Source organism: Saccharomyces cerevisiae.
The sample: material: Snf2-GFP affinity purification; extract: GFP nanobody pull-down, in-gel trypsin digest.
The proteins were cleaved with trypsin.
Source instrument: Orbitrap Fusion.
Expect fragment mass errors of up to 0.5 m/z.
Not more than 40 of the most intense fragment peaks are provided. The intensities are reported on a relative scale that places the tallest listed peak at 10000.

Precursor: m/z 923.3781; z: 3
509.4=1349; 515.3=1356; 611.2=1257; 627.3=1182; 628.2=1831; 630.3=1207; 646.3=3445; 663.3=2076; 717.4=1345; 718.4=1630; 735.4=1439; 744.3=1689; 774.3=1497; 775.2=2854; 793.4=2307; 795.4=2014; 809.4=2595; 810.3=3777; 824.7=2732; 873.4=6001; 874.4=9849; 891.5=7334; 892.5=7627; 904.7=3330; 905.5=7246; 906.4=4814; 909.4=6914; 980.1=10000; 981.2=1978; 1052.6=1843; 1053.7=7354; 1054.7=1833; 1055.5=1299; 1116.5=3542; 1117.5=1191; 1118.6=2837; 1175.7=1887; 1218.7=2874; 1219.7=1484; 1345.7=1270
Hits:
  SSSASNEFVPNTSDNN[+0.9840]NNSNNHNM[+15.9949]R - long shot, 25%
  SSSASNEFVPNTSDNNNNSNNHN[+0.9840]M[+15.9949]R - long shot, 10%
  SSSASNEFVPNTSDNNNNSNN[+0.9840]HNM[+15.9949]R - long shot, 10%
  SSSASNEFVPNTSDNNNNSN[+0.9840]NHNM[+15.9949]R - long shot, 10%
The fragments leave the site open.
Measured neutral mass: 2767.112 Da
Ion assignments for the leading candidate:
509.4=1349 "unknown"; 515.3=1356 "unknown"; 611.2=1257 "b12(2+)"; 627.3=1182 "unknown"; 628.2=1831 "unknown"; 630.3=1207 "unknown"; 646.3=3445 "b7-NH3 or b13-H2O(2+)"; 663.3=2076 "b7"; 717.4=1345 "unknown"; 718.4=1630 "unknown"; 735.4=1439 "unknown"; 744.3=1689 "unknown"; 774.3=1497 "y13(2+)"; 775.2=2854 "unknown"; 793.4=2307 "b8-NH3"; 795.4=2014 "unknown"; 809.4=2595 "unknown"; 810.3=3777 "b8"; 824.7=2732 "y14(2+)"; 873.4=6001 "unknown"; 874.4=9849 "unknown"; 891.5=7334 "unknown"; 892.5=7627 "b9-NH3"; 904.7=3330 "unknown"; 905.5=7246 "unknown"; 906.4=4814 "unknown"; 909.4=6914 "b9"; 980.1=10000 "y17(2+)"; 981.2=1978 "unknown"; 1052.6=1843 "unknown"; 1053.7=7354 "y18(2+)"; 1054.7=1833 "unknown"; 1055.5=1299 "unknown"; 1116.5=3542 "y9"; 1117.5=1191 "y9 iso1"; 1118.6=2837 "unknown"; 1175.7=1887 "unknown"; 1218.7=2874 "y21(2+)"; 1219.7=1484 "unknown"; 1345.7=1270 "y11"